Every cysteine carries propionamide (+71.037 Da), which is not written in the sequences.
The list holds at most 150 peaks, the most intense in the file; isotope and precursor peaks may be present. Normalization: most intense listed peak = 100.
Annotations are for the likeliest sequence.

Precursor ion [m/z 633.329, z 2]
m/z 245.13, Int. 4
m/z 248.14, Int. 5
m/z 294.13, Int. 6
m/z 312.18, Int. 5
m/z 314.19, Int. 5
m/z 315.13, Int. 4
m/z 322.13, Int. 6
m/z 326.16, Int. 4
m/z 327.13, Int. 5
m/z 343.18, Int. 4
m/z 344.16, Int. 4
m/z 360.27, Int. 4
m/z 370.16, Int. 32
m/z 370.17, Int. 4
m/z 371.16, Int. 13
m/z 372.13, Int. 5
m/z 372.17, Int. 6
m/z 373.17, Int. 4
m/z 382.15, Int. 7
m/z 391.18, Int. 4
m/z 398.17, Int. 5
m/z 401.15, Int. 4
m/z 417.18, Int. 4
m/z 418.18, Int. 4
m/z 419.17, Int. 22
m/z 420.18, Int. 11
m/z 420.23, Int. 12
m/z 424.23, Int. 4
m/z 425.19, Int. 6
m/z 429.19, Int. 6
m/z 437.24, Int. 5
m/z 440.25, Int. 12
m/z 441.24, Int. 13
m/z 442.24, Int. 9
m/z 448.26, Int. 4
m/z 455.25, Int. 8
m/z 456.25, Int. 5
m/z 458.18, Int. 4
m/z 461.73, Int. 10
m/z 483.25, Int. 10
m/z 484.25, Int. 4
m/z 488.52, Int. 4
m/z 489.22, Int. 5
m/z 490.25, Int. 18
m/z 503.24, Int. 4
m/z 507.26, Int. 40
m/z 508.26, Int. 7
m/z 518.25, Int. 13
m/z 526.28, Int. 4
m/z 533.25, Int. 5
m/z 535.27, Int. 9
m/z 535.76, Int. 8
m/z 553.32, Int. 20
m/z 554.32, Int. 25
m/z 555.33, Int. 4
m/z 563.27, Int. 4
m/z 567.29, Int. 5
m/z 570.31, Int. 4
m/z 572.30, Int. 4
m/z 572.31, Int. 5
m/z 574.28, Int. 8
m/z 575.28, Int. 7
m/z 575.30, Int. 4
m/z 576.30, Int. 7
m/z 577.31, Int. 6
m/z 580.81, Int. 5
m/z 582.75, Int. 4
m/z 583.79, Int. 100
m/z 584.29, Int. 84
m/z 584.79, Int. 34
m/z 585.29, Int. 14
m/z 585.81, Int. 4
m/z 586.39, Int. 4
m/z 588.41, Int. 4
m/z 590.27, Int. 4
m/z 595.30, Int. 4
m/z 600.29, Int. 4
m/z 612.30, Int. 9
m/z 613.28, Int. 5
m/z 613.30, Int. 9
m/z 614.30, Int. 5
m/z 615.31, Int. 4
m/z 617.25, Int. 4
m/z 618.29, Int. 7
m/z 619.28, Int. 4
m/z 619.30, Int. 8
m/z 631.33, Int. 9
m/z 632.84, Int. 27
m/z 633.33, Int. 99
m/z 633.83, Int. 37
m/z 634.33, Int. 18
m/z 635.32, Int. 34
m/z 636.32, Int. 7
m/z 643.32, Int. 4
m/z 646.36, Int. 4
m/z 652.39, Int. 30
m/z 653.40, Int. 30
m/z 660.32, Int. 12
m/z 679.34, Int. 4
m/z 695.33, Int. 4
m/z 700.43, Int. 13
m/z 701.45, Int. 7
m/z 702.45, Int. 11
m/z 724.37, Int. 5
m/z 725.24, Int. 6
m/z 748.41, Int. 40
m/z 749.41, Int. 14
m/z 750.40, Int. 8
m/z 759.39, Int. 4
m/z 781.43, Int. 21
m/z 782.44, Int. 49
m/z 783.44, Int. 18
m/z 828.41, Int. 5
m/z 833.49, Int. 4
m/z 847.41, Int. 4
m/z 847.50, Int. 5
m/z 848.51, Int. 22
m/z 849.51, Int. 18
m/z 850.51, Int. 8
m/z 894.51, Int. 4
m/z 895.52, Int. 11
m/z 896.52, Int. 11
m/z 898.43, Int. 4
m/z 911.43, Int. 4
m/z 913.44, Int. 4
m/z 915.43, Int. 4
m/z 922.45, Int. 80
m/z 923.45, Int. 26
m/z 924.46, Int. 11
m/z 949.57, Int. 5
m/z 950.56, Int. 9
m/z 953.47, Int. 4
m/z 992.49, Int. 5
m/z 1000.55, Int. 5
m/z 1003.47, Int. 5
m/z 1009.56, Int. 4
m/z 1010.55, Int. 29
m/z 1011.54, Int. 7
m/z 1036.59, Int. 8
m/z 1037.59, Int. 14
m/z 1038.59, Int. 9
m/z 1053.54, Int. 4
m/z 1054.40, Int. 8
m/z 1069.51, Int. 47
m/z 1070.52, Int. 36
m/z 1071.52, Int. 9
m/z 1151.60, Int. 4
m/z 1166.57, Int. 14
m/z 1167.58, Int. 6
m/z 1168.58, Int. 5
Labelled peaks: 420.23 y_3+ +CVK, 507.26 y_4+ +S, 635.32 y_5+ +Q, 748.41 y_6+ +L, 922.45 y_7+ +C, 461.73 y_7++, 1069.51 y_8+ +F, 535.27 y_8++, 1166.57 y_9+ +P, 583.79 y_9++, 518.25 b_4+, 631.33 b_5+ +L, 759.39 b_6+ +Q, 618.29 y_5-NH3+, 828.41 b_7-H2O+, 490.25 a_4+, 633.33 parent++, 419.17 int. PFC, 563.27 int. FCLQ, 660.32 int. PFCLQ, 420.18 int. PFC 13C, 508.26 y_4+ 13C, 584.29 y_9++ 13C, 584.79 y_9++ 13C2, 585.29 y_9++ 13C3, 633.83 parent++ 13C, 634.33 parent++ 13C2, 636.32 y_5+ 13C, 749.41 y_6+ 13C, 923.45 y_7+ 13C, 924.46 y_7+ 13C2, 1070.52 y_8+ 13C, 1071.52 y_8+ 13C2, 1167.58 y_9+ 13C, 1168.58 y_9+ 13C2
Proposed sequence: VPFCLQSCVK, probability 0.99
Modifications: only the fixed ones
Elemental formula: C56H92N14O15S2
Intensity explained: 50%
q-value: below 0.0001
Species: Homo sapiens
Neutral mass: 1264.643 Da
Order not shown by the fragments: C8-K10

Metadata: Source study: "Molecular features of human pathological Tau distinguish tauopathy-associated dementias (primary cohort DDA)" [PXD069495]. Biological source: Homo sapiens. The proteins were cleaved with trypsin. MS/MS acquired on timsTOF Pro.